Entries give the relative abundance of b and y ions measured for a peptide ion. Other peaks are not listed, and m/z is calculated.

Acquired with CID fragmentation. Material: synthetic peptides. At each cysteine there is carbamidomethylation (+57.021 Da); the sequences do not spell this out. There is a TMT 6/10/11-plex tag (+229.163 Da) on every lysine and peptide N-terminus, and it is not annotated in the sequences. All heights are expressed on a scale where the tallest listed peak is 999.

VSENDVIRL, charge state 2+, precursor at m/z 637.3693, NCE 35
329.239	105	b1
416.271	26	b2
500.355	841	y4
545.313	105	b3
571.822	394	b8 2+
615.382	131	y5
659.356	26	b4
729.425	131	y6
774.383	999	b5
873.452	237	b6
945.500	237	y8
986.536	131	b7

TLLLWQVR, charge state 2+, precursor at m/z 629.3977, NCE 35
274.187	20	y2
294.666	120	y4 2+
331.218	210	b1
402.246	70	y3
407.750	40	y6 2+
444.302	250	b2
464.292	10	y7 2+
557.386	599	b3
588.325	280	y4
670.470	999	b4
701.409	320	y5
814.493	360	y6
856.549	240	b5
927.577	360	y7
984.608	430	b6
1083.676	210	b7

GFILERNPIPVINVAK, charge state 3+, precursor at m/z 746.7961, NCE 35
287.192	114	b1
376.276	340	y1
434.260	45	b2
447.313	295	y2
473.290	182	b6 2+
485.318	136	y7 2+
530.311	204	b7 2+
546.381	114	y3
547.344	91	b3
578.837	250	b8 2+
635.379	999	b9 2+
660.428	318	b4
683.906	91	b10 2+
725.459	250	y11 2+
733.440	431	b11 2+
773.508	159	y5
789.471	272	b5
846.522	431	y13 2+
872.577	45	y6
896.538	295	b14 2+
903.064	68	y14 2+
932.056	477	b15 2+
945.572	23	b6
969.629	704	y7
976.598	182	y15 2+
1179.766	68	y9
1269.752	159	b9
1293.809	45	y10

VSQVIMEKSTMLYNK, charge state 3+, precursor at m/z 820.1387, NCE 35
329.239	150	b1
376.276	180	y1
416.271	60	b2
490.319	190	y2
543.297	30	y7 2+
544.329	220	b3
643.398	230	b4
653.382	410	y3
687.415	320	b8 2+
721.926	529	y8 2+
730.931	280	b9 2+
756.482	340	b5
766.466	320	y4
781.455	340	b10 2+
786.447	270	y9 2+
846.975	440	b11 2+
851.967	310	y10 2+
887.522	150	b6
897.507	210	y5
903.517	539	b12 2+
908.509	460	y11 2+
958.044	160	y12 2+
985.049	210	b13 2+
998.554	170	y6
1016.565	230	b7
1022.073	140	y13 2+
1042.070	160	b14 2+
1065.589	999	y14 2+
1085.586	210	y7
1373.823	10	b8
1442.844	40	y8
1571.887	20	y9
1702.927	20	y10
1806.027	10	b12

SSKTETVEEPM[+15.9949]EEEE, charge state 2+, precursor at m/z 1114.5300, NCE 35
406.146	20	y3
535.188	20	y4
596.353	50	b7 2+
660.874	140	b8 2+
725.396	290	b9 2+
761.492	120	b3
773.922	90	b10 2+
779.276	430	y6
847.440	90	b11 2+
862.540	30	b4
908.319	40	y7
911.961	230	b12 2+
912.917	10	y13 2+
956.433	10	y14 2+
976.482	370	b13 2+
991.582	170	b5
1037.362	40	y8
1041.003	380	b14 2+
1092.630	140	b6
1191.698	260	b7
1237.478	20	y10
1320.741	380	b8
1449.784	999	b9
1911.858	10	y14

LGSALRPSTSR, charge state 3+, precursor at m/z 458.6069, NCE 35
131.579	10	y2 2+
175.119	130	y1
262.151	20	y2
274.145	90	y5 2+
343.254	130	b1
352.196	20	y6 2+
363.199	40	y3
400.276	160	b2
408.738	30	y7 2+
414.269	739	b6 2+
444.257	430	y8 2+
450.231	130	y4
487.308	130	b3
506.311	50	b8 2+
516.283	170	y10 2+
547.283	999	y5
556.835	210	b9 2+
558.345	480	b4
600.351	460	b10 2+
671.429	160	b5

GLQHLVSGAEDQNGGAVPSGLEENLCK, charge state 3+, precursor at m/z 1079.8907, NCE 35
376.276	60	y1
511.263	10	y6 2+
528.334	20	b3
536.306	60	y2
546.822	10	b9 2+
611.343	20	b10 2+
639.832	20	y9 2+
649.390	40	y3
665.393	30	b4
668.857	30	b11 2+
688.358	240	y10 2+
732.886	30	b12 2+
737.892	40	y11 2+
763.433	40	y4
773.411	60	y12 2+
778.477	50	b5
789.907	90	b13 2+
801.922	10	y13 2+
818.418	60	b14 2+
830.432	60	y14 2+
846.929	90	b15 2+
877.546	90	b6
882.447	639	b16 2+
887.454	10	y15 2+
892.476	70	y5
931.982	729	b17 2+
951.483	20	y16 2+
964.578	30	b7
980.508	30	b18 2+
1008.997	20	y17 2+
1021.519	90	y6
1024.024	30	b19 2+
1052.535	60	b20 2+
1092.636	20	b9
1109.036	60	y19 2+
1109.077	40	b21 2+
1134.603	30	y7
1137.547	10	y20 2+
1173.598	40	b22 2+
1181.063	30	y21 2+
1191.624	70	y8
1221.679	40	b10
1230.597	10	y22 2+
1238.119	20	b23 2+
1278.656	40	y9
1287.139	10	y23 2+
1295.141	80	b24 2+
1336.706	80	b11
1351.683	50	b25 2+
1355.669	10	y24 2+
1375.709	999	y10
1431.698	70	b26 2+
1464.764	30	b12
1474.777	70	y11
1476.240	20	y26 2+
1545.814	70	y12
1578.807	30	b13
1602.836	10	y13
1659.857	30	y14
1763.887	20	b16
1862.956	100	b17

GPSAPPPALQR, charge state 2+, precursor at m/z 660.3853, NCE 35
287.192	140	b1
303.178	10	y2
384.244	10	b2
389.732	20	y7 2+
416.262	20	y3
471.276	190	b3
487.299	10	y4
542.314	789	b4
584.352	50	y5
639.366	90	b5
681.404	100	y6
736.419	10	b6
778.457	999	y7
849.494	110	y8
904.509	140	b8
936.526	40	y9
1017.593	120	b9
1033.579	290	y10
1145.652	110	b10

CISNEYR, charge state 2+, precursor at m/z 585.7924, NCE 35
175.119	40	y1
338.182	889	y2
390.201	130	b1
391.196	20	y6 2+
467.225	30	y3
503.285	120	b2
590.317	50	b3
668.300	80	y5
704.360	150	b4
781.384	100	y6
833.402	999	b5
996.466	120	b6

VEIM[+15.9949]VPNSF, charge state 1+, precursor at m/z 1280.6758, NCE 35
458.281	230	b2
464.214	40	y4
563.282	10	y5
571.365	310	b3
718.401	599	b4
817.469	999	b5
914.522	20	b6
952.444	20	y8
1028.565	80	b7
1115.597	150	b8

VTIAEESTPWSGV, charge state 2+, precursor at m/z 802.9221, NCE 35
262.140	10	y3
329.239	10	b1
430.286	20	b2
543.370	40	b3
545.272	679	y5
614.407	70	b4
646.320	80	y6
733.352	60	y7
743.450	100	b5
862.394	50	y8
872.493	120	b6
959.525	100	b7
991.437	30	y9
1060.572	999	b8
1062.474	60	y10
1175.558	30	y11
1276.606	20	y12
1343.704	40	b10

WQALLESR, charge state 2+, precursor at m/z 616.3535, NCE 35
175.119	20	y1
262.151	759	y2
391.194	20	y3
416.250	170	b1
504.278	50	y4
544.308	280	b2
688.399	150	y6
728.429	400	b4
816.457	260	y7
841.513	340	b5
970.556	999	b6
1057.588	100	b7